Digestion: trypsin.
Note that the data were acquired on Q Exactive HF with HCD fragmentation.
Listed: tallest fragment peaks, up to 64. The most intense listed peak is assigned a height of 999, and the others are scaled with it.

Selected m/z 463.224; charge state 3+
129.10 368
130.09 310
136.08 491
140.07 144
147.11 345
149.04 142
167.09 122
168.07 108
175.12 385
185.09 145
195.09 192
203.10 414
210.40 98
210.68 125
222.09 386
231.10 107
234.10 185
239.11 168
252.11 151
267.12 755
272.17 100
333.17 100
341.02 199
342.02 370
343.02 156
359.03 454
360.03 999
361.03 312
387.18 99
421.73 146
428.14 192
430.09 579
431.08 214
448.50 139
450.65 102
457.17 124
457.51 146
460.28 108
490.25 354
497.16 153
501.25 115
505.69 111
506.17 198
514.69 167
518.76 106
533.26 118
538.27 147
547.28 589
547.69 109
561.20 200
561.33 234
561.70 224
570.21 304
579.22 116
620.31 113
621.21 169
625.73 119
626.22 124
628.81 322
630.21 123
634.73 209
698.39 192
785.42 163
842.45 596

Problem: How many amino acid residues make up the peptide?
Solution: Residue count: 13.

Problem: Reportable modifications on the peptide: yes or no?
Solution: No reportable modification.

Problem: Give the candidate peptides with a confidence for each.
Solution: MYGGHGSHVTSVR, secure, 99%

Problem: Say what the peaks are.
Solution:
Imm-Y	136.08
y1	175.12
int(GGH)	252.11
a2	267.12
y8^2	421.73
y9^2	490.25
y10^2	518.76
y11-18^2	538.27
y11^2	547.28
y5	561.33
y12-17^2	620.31
y12^2	628.81
y6	698.39
y7	785.42
y8	842.45

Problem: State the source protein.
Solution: Echinoderm microtubule-associated protein-like 3 (EML3, Q32P44), residues 834 to 846.

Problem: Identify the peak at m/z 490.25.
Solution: What appears at m/z 490.25 is y9^2, namely the last 9 residues (HGSHVTSVR), charge 2+.